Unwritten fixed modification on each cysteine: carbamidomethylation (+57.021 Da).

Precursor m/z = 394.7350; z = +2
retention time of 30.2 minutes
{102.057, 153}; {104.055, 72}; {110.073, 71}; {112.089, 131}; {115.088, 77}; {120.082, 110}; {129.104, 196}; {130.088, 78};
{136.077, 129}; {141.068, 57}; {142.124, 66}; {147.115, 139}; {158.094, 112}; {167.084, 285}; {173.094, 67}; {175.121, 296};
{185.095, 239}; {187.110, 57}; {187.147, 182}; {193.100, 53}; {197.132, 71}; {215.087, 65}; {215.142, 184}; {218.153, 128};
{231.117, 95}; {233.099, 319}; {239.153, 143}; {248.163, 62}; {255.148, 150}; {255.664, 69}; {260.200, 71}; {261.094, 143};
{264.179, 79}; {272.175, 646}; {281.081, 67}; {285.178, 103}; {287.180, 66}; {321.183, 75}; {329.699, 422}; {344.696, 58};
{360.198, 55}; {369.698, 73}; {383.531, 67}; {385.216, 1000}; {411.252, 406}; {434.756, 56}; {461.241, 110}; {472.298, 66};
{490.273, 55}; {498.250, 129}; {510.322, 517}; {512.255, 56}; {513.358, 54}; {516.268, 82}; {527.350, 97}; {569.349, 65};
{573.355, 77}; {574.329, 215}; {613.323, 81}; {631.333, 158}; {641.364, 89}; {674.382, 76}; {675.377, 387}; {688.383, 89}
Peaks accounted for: y1 +K at 147.115 | y2 +A at 218.153 | y4 +NE at 461.241 | y5 +I at 574.329 | y6 +T at 675.377 | b2 +IT at 215.142 | y1-18 at 129.104 | y1-17 at 130.088 | b2-18 at 197.132 | a2 at 187.147 | immonium E at 102.057
Best hit: ITINEAK
Confidence in the match: near certain, 98%
Modified residues: none
Molecular formula: C34H61N9O12
Share of listed intensity explained: 19%
Cleavages seen: 5 of 6
Measured neutral mass: 787.455 Da

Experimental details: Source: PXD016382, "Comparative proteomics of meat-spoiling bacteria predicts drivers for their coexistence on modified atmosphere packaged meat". Proteolytic enzyme: trypsin. Note that the data were acquired on Q Exactive HF-X with HCD fragmentation.